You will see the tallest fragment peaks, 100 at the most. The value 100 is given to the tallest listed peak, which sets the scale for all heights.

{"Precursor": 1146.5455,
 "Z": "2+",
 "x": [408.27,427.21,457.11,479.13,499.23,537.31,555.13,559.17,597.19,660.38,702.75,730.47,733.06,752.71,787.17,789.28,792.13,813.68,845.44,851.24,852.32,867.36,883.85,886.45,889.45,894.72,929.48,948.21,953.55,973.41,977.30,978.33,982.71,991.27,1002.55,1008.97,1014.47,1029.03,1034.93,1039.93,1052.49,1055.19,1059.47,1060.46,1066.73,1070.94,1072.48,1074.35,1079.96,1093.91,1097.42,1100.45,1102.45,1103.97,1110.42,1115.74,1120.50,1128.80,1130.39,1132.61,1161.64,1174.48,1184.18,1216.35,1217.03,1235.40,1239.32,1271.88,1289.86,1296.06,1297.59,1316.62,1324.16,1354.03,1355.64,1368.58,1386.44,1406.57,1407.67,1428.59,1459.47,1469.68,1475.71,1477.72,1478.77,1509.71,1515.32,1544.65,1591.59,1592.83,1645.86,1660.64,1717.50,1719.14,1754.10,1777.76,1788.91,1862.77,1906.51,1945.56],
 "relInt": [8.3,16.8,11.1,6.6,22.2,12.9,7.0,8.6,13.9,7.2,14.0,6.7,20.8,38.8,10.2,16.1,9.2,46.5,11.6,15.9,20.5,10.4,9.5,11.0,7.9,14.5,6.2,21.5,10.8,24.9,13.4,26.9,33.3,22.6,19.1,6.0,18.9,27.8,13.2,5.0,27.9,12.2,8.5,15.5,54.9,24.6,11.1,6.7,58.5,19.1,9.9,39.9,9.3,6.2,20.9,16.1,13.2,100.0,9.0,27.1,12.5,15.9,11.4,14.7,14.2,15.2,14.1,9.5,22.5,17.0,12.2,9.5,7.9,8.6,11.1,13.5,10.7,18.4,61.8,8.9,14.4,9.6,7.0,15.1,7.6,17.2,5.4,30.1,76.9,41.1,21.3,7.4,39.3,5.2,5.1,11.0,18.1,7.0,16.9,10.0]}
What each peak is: 977.30 y9, 660.38 y12^2+, 1406.57 y13, 1477.72 y14, 1591.59 y15, 1777.76 y17, 889.45 y17^2+, 953.55 y18^2+, 1074.35 y20^2+, 886.45 b9, 973.41 b10, 1717.50 b17, 730.47 y14-H2O^2+, 1008.97 y19-H2O^2+, 1297.59 b13-H2O, 787.17 a8 or y15-H2O^2+, 1174.48 y11-NH3 or a12, 1478.77 y14 M+1
Sequence: GSLEQSVNASQTISEADAKDEL 99%
Modified residues: none; Molecular formula: C93H154N26O41; Monoisotopic mass: 2291.0765 Da; Precursor mass error: -0.0 ppm; Bonds covered: 9 of 21; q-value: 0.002; Protein: Protein disulfide-isomerase (KP509_04G023900, A0A8T2UR69); Residues: 484-505; Organism: Ceratopteris richardii; Residues whose order the peaks leave open: G1-S2, L3-E4, S6-V7, Q11-I13, S14-D17, A18-L22

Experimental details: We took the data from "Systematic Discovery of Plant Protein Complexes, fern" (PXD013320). The origin of the sample is Ceratopteris richardii. Conditions of this sample: run type: fraction series; material: frond extract; extract: native extract, size exclusion chromatography. Peptides were generated by digestion with trypsin. Spectra from Orbitrap Fusion. Fragment m/z values are accurate only to about 0.5.